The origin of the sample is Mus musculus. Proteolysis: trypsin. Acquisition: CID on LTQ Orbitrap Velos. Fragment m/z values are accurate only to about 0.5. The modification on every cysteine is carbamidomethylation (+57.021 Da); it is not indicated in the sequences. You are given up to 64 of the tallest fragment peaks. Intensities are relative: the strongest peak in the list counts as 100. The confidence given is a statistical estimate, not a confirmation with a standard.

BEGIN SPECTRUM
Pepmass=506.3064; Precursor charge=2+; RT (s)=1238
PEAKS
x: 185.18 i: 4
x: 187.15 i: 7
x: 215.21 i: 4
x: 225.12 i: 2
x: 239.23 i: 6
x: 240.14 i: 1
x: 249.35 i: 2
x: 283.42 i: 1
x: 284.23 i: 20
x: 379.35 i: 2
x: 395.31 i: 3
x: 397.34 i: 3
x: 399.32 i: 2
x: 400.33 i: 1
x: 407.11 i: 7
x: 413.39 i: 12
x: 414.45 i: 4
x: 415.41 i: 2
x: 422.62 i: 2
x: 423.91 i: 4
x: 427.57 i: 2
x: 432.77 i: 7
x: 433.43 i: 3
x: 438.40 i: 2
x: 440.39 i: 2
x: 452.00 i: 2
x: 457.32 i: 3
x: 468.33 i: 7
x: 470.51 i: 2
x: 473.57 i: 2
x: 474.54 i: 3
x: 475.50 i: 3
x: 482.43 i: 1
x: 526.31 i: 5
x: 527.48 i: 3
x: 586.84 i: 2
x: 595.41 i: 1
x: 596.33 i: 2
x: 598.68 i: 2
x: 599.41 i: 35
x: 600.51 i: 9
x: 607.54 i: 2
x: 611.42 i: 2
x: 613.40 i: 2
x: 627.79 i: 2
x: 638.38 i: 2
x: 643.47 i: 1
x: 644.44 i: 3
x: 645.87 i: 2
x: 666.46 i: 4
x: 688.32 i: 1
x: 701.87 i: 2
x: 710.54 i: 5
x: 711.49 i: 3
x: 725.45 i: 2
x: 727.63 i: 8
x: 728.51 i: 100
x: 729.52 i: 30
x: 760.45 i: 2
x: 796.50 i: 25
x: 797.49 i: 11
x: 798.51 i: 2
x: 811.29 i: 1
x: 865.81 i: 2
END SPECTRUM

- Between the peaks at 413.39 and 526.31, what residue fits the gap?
  The residue matching the gap of 112.92 is leucine or isoleucine (L/I), residue mass 113.08.

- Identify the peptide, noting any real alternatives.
  FK(+8.01)ELSTLR(+10.01) (confidence 0.99)

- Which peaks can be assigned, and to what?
  y1 (185.18) | y3 (399.32) | y5 (599.41) | y6 (728.51) | y7(2+) (432.77) | b2 (284.23) | b3 (413.39) | b4 (526.31) | b5 (613.40) | y4-18 (468.33) | y6-18 (710.54) | b3-18 (395.31) | b3+i (414.45) | y5+i (600.51) | y6+i (729.52)

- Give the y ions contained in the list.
  y1, y3, y5, y6 and y7.

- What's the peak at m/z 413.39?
  The peak at m/z 413.39 comes from b3, that is, the first 3 residues (FKE), charge 1+.